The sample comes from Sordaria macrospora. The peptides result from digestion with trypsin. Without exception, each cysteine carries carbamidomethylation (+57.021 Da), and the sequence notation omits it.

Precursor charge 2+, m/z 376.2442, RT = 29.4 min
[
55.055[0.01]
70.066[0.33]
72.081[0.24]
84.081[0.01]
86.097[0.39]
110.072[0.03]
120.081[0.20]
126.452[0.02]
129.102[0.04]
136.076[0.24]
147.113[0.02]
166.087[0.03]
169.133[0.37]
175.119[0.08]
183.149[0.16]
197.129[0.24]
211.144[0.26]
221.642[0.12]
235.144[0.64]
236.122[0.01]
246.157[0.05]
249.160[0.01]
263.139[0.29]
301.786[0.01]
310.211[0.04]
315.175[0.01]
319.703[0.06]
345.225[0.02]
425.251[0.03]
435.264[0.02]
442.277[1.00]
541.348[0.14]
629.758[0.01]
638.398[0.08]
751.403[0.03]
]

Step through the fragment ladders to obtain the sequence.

Converting the precursor at m/z 376.2442 (2+) to neutral mass gives 750.474 Da.

y-ion ladder, read starting at the C-terminus, from H2O plus a proton (19.018):
y1 175.119: +156.101 = R
y2 246.157: +71.038 = A
y3 345.225: +99.068 = V
y4 442.277: +97.052 = P
y5 541.348: +99.071 = V
y6 638.398: +97.050 = P
What remains between the final y ion and the whole peptide (MH+)? 113.08 = L/I

b ions read from the N-terminal end; the starting point is a proton (1.007):
b2 211.144: +210.137 = a gap, perhaps L/I + P
b3 310.211: +99.067 = V

LPVPVAR, calculated mass 750.475 Da, is the peptide that was matched. Note that the steps do not separate L from I.

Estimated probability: 99%
Fragment assignments:
- imm. P, 70.07
- imm. V, 72.08
- imm. L/I, 86.10
- int. PV-CO, 169.13
- y1, 175.12
- a2, 183.15
- int. PV, 197.13
- b2, 211.14
- y4(2+), 221.64
- y2, 246.16
- b3, 310.21
- y6(2+), 319.70
- y3, 345.23
- y4-NH3, 425.25
- y4, 442.28
- y5, 541.35
- y6, 638.40